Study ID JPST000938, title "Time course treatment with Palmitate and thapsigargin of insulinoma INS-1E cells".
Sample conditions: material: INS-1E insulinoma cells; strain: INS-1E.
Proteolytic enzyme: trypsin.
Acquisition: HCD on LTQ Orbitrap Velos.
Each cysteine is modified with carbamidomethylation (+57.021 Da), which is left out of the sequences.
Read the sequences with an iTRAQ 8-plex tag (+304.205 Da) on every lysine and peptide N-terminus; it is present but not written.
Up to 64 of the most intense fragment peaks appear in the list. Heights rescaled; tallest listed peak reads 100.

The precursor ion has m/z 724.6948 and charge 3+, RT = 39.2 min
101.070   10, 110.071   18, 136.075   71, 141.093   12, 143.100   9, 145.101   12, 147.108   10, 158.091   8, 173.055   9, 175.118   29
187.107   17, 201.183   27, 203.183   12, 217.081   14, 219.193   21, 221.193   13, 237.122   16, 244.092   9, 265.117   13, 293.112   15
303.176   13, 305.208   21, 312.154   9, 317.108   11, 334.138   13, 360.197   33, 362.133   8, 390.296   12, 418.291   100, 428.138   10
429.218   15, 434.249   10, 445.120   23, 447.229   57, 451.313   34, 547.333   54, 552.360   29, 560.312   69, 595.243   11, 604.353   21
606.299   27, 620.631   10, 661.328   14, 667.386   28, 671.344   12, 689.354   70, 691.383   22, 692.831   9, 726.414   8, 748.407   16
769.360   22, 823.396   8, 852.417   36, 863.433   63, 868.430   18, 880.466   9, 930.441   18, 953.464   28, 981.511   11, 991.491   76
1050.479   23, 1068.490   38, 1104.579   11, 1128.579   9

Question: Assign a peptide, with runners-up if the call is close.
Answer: IEGSGDQIDTYELSGGAR
Probability: 0.99

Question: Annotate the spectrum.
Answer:
418.291  b1
991.491  b7
136.075  imm Y
689.354  y7
560.312  y6
863.433  b6
447.229  y5
547.333  b2
1068.490  y10
852.417  y8
360.197  y4
175.118  y1
953.464  y9
1050.479  y10-H2O
691.383  b4
305.208  intact tag
604.353  b3
748.407  b5
237.122  internal-TY-CO
429.218  y5-H2O
293.112  internal-YE
217.081  internal-DT
265.117  internal-TY
303.176  y3
671.344  y7-H2O
390.296  a1
1104.579  b8
317.108  internal-GSGD
101.070  imm Q
244.092  internal-DQ
173.055  internal-GD
158.091  y1-NH3

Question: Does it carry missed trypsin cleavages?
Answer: No, none.

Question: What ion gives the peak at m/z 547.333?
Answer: Identity of m/z 547.333: b2 - the first 2 residues (IE), charge 1+.